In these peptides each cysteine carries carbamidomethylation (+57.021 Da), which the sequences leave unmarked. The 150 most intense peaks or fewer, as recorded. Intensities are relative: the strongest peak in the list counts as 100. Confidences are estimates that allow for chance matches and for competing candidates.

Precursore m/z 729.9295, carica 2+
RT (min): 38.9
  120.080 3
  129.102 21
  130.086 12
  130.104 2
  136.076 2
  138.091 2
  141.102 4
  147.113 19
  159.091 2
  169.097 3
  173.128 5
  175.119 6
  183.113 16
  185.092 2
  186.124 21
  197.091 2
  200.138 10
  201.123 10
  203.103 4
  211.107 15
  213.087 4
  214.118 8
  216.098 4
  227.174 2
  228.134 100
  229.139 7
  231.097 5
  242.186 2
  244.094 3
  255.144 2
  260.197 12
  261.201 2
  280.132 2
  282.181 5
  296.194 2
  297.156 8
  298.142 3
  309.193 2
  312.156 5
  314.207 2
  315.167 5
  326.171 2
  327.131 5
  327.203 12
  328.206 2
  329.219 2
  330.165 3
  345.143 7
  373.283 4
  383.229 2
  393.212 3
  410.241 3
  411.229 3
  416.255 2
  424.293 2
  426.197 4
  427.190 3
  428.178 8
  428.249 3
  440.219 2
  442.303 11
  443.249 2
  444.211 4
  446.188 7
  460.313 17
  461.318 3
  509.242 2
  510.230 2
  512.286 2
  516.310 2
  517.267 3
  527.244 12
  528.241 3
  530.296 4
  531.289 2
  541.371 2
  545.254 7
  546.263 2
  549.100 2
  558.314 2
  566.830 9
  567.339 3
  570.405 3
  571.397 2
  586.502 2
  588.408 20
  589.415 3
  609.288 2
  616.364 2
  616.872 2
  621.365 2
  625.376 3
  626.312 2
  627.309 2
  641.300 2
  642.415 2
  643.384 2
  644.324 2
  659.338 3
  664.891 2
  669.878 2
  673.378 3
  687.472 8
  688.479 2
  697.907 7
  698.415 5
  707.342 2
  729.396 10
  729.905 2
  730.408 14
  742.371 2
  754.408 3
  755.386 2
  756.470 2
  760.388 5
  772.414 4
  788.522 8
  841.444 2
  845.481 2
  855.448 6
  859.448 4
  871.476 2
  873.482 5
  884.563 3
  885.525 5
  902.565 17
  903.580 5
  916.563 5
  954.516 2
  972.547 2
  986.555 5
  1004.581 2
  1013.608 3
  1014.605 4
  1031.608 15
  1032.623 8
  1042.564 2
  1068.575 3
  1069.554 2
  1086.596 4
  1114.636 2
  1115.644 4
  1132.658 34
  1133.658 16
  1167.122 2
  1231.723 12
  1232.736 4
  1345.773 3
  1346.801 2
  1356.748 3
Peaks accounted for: 147.11 = y_1+ | 260.20 = y_2+ | 373.28 = y_3+ | 460.31 = y_4+ | 588.41 = y_5+ | 687.47 = y_6+ | 788.52 = y_7+ | 902.57 = y_8+ | 1031.61 = y_9+ | 516.31 = y_9++ | 1132.66 = y_10+ | 566.83 = y_10++ | 1231.72 = y_11+ | 616.36 = y_11++ | 1345.77 = y_12+ | 228.13 = b_2+ | 327.20 = b_3+ | 428.25 = b_4+ | 129.10 = y_1-H2O+ | 130.09 = y_1-NH3+ | 242.19 = y_2-H2O+ | 442.30 = y_4-H2O+ | 884.56 = y_8-H2O+ | 1013.61 = y_9-H2O+ | 1114.64 = y_10-H2O+ | 558.31 = y_10-NH3++ | 211.11 = b_2-NH3+ | 309.19 = b_3-H2O+ | 410.24 = b_4-H2O+ | 1068.58 = b_10-H2O+ | 1069.55 = b_10-NH3+ | 200.14 = a_2+ | 173.13 = int VT-CO | 183.11 = int VT-H2O | 186.12 = int NV-CO | 201.12 = int VT | 203.10 = int TE-CO | 213.09 = int TE-H2O | 214.12 = int NV | 216.10 = int NT | 227.17 = int LL | 231.10 = int TE | 244.09 = int EN | 296.19 = int SLL-H2O | 297.16 = int NVT-H2O | 312.16 = int VTE-H2O | 314.21 = int SLL | 315.17 = int NVT | 327.13 = int TEN-H2O | 329.22 = int TVK | 330.17 = int VTE | 345.14 = int TEN | 444.21 = int NVTE | 446.19 = int TENT | 130.10 = y_1-H2O+ isotope | 229.14 = b_2+ isotope | 261.20 = y_2+ isotope | 328.21 = b_3+ isotope | 461.32 = y_4+ isotope | 589.42 = y_5+ isotope | 688.48 = y_6+ isotope | 1133.66 = y_10+ isotope | 1232.74 = y_11+ isotope
Peptide matches:
#1 INVTENTVKSLLK, very high
Modified residues: none
Calculated mass: 1457.8453 Da
Mass error: -0.6 ppm
Intensity explained: 66%
Backbone bonds with an ion: 12 of 12
Measured neutral mass: 1457.844 Da

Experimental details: These are HCD spectra. Sample: chemically synthesised peptides.